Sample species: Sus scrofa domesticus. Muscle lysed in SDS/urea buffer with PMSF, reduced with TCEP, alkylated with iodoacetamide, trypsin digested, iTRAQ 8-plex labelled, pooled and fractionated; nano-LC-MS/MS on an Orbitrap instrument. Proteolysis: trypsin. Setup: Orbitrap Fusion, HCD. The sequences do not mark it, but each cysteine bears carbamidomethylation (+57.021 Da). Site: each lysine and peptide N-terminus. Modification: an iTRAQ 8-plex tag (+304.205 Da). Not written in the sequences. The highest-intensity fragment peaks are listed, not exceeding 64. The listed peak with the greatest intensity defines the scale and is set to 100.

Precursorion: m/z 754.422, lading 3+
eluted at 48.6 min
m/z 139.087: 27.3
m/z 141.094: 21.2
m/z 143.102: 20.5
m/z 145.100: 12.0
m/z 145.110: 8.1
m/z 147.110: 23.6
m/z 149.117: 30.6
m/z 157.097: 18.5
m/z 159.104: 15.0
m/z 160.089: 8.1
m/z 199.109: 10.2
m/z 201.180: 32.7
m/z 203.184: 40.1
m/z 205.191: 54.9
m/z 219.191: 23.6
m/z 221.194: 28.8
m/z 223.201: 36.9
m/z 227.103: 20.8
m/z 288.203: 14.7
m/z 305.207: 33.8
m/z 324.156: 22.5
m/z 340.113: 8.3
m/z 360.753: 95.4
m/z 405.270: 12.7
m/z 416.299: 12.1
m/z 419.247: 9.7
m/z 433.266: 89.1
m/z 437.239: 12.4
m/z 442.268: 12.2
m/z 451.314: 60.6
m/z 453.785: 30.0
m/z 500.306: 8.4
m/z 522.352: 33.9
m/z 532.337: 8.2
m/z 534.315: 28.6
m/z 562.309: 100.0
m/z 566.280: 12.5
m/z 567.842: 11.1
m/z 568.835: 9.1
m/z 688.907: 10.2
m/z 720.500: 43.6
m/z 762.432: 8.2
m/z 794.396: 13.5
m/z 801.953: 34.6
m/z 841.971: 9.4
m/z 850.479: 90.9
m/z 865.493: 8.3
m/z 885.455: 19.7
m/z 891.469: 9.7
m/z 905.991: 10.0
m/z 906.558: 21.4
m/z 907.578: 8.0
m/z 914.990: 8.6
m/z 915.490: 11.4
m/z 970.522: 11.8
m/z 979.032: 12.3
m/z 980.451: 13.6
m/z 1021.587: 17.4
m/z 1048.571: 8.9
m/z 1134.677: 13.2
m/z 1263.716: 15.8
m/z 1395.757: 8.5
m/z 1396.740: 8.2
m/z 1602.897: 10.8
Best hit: QEPPEIELDADLRK (0.99)
Chemical formula: C85[13C]14H165N25[15N]2O32; Theoretical neutral mass: 2260.2524 Da; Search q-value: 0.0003
Fragment matches: 199.109 -> int. EP-CO, 227.103 -> int. EP, 324.156 -> int. EPP, 360.753 -> y3++, 405.270 -> a1, 433.266 -> b1, 437.239 -> int. PPEI, 451.314 -> y1, 453.785 -> y5++, 534.315 -> a2, 562.309 -> b2, 566.280 -> int. PPEIE, 567.842 -> y7++, 688.907 -> y9++, 720.500 -> y3, 801.953 -> y11++, 841.971 -> y12-NH3++, 850.479 -> y12++, 885.455 -> b5, 905.991 -> b13++, 906.558 -> y5, 914.990 -> y13++, 915.490 -> y13++ 13C, 1021.587 -> y6, 1134.677 -> y7, 1263.716 -> y8, 1602.897 -> y11